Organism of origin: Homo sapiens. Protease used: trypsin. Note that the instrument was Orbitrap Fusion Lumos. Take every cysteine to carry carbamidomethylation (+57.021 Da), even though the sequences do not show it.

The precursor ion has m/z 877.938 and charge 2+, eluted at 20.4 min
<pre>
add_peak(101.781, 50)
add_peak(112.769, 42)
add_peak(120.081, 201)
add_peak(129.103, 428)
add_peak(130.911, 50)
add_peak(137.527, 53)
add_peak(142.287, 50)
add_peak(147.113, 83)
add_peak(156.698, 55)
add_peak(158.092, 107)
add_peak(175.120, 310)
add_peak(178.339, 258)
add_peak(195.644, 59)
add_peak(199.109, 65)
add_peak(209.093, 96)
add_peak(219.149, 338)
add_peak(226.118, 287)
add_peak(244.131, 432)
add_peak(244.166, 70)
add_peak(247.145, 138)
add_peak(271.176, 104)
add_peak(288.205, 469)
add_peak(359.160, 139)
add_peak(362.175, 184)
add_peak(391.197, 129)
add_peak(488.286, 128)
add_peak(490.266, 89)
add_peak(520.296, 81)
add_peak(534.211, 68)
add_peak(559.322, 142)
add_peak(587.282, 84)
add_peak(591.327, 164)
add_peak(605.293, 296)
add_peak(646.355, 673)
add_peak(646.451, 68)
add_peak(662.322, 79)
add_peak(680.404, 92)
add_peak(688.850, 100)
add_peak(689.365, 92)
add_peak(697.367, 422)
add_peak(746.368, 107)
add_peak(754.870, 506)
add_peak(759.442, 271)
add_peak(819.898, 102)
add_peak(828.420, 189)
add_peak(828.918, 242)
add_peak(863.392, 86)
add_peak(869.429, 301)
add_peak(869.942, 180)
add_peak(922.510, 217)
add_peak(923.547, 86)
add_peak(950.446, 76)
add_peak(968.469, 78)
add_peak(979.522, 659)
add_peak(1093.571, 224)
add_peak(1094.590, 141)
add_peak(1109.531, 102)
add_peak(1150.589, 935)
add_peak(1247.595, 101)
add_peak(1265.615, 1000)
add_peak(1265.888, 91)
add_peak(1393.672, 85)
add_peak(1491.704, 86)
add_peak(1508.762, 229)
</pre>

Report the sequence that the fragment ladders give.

The precursor m/z of 877.938 at charge 2+ translates to a neutral mass of 1753.861 Da.

y ladder as read from the C-terminus, with water plus a proton (19.018) as the base:
y1 175.120: +156.102 = R
y2 288.205: +113.085 = L/I
y4 488.286: +200.081 = a gap, perhaps A + E
y5 559.322: +71.036 = A
y6 646.355: +87.033 = S
y7 759.442: +113.087 = L/I
y8 922.510: +163.068 = Y
y9 979.522: +57.012 = G
y10 1093.571: +114.049 = N
y11 1150.589: +57.018 = G
y12 1265.615: +115.026 = D
Between the last y ion and the whole peptide (MH+): 489.25 = an unread stretch

b-ion series, N-terminus onward, starting at 1.007 (a proton):
b2 247.145: +246.138 = a gap, perhaps F + V
b3 362.175: +115.030 = D
b4 490.266: +128.091 = K
b5 605.293: +115.027 = D
b6 662.322: +57.029 = G
b 1109.531: +447.209 = an unread stretch

These steps get as far as <246.138>DKDGNGYLSA<200.081>LR, leaving the gaps open. L is written for L/I.

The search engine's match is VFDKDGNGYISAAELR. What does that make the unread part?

VF weighs 246.137, for the gap of 246.138.
AE weighs 200.080, for the gap of 200.081.
Its calculated mass is 1753.864 Da, and the precursor gives 1753.861.

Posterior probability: 0.99
Labelled peaks: F immonium (120.08); y1-NH3 (158.09); y1 (175.12); a2 (219.15); internal DK (244.13); b2 (247.15); y2-NH3 (271.18); y2 (288.21); internal DKD (359.16); b3 (362.18); internal FDK (391.20); y4 (488.29); b4 (490.27); y5 (559.32); b5-H2O (587.28); b5 (605.29); y6 (646.36); b6 (662.32); y13-NH3(2+) (688.85); y13(2+) (697.37); y14-NH3(2+) (746.37); y14(2+) (754.87); y7 (759.44); y15-NH3(2+) (819.90); y15(2+) (828.42); y15(2+) isotope (828.92); prec-NH3(2+) (869.43); y8 (922.51); y9 (979.52); y10 (1093.57); b10 (1109.53); y11 (1150.59); y12-H2O (1247.60); y12 (1265.62); y14-NH3 (1491.70); y14 (1508.76)